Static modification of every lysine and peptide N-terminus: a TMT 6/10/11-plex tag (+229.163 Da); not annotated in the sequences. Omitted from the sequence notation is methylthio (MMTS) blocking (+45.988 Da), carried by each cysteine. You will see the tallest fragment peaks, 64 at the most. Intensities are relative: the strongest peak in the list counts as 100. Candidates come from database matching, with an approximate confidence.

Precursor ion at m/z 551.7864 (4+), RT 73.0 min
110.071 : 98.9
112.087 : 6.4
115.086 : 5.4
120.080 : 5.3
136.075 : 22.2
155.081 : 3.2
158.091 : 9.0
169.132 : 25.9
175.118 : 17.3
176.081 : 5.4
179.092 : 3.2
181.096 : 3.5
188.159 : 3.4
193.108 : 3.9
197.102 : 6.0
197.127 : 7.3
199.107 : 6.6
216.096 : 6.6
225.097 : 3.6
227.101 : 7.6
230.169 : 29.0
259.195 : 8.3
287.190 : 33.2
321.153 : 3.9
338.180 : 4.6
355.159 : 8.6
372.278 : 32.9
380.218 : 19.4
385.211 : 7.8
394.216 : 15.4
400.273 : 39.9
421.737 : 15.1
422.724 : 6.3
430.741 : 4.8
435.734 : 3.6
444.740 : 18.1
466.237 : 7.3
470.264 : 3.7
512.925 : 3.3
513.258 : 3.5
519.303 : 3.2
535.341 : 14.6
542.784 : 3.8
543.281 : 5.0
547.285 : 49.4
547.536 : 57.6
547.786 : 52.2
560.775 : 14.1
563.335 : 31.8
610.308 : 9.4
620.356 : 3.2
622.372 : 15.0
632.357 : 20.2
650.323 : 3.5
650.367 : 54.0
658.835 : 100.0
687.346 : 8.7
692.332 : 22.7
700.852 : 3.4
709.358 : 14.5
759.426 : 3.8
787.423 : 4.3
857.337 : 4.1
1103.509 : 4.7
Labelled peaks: y(1) +R = 175.118; y(2) +Y = 338.180; y(3) +Q = 466.237; y(5) +PE = 692.332; y(9)(2+) = 560.775; y(10)(2+) +V = 610.308; y(11)(2+) +P = 658.835; y(12)(2+) +T = 709.358; b(1) +G = 287.190; b(2) +I = 400.273; b(3) +Y = 563.335; b(4) +S = 650.367; b(5) +H = 787.423; b(5)(2+) = 394.216; b(6)(2+) +T = 444.740; y(1)-NH3 = 158.091; y(2)-NH3 = 321.153; y(9)-NH3 = 1103.509; y(11)-NH3(2+) = 650.323; b(4)-H2O = 632.357; b(5)-H2O(2+) = 385.211; b(6)-H2O(2+) = 435.734; a(1) = 259.195; a(2) = 372.278; a(3) = 535.341; a(4) = 622.372; a(5) = 759.426; precursor-H2O(4+) = 547.285; precursor-NH3(4+) = 547.536; int(PV-CO) = 169.132; int(TP-H2O) = 181.096; int(SH-CO) = 197.102; int(PV) = 197.127; int(TP) = 199.107; int(SQ) = 216.096; int(SH) = 225.097; int(PE) = 227.101; int(PEQ) = 355.159; imm(H) = 110.071; imm(R-NH3) = 112.087; imm(Y) = 136.075; tag ion = 230.169; precursor-NH3(4+) M+1 = 547.786
Suggested sequence: GIYSHTPVSQGRPEQYR (99%)
Calculated monoisotopic mass: 2203.1337 Da
Precursor error: -7.8 ppm
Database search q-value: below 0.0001
Residues whose order the peaks leave open: S9-R12, P13-E14

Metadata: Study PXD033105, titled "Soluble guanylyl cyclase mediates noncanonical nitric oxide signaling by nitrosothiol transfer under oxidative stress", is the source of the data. The study covers Mus musculus and Rattus norvegicus. Digestion: trypsin. Acquisition instrument: Q Exactive HF.